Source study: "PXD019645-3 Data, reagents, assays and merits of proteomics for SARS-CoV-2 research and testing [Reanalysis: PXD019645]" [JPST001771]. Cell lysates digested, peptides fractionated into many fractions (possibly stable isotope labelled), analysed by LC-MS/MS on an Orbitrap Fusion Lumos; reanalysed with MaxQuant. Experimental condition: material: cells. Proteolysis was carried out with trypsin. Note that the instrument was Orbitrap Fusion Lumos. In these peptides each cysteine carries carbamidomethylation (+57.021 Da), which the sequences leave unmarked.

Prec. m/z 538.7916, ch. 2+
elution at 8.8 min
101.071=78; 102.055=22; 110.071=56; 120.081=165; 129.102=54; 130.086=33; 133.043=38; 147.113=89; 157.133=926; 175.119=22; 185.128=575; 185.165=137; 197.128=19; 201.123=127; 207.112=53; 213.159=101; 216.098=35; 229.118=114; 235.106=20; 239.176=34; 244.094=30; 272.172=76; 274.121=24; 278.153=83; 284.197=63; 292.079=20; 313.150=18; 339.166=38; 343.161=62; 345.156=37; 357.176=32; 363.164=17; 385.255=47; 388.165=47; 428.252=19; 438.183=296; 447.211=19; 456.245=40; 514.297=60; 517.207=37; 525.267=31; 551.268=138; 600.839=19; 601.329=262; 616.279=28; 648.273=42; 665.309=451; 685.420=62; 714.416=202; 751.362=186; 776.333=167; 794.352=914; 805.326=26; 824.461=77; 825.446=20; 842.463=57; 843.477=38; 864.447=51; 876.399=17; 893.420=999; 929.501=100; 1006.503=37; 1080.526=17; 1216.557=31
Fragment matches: 101.071 -> Imm-Q; 102.055 -> Imm-E; 120.081 -> Imm-F; 175.119 -> y1; 207.112 -> a2; 235.106 -> b2; 272.172 -> y2; 345.156 -> b3-H2O; 363.164 -> b3; 385.255 -> y3; 456.245 -> y8-H2O 2+; 514.297 -> y4; 601.329 -> y5; 714.416 -> y6; 824.461 -> y7-H2O; 825.446 -> y7-NH3; 842.463 -> y7; 929.501 -> y8
Possible sequences:
1. FSQLSELPR: 99%
PTMs: none | Formula: C48H77N13O15 | Theoretical neutral mass: 1075.5662 Da | Matched intensity: 17% | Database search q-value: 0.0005 | Measured neutral mass: 1075.569 Da | Order taken from the database: none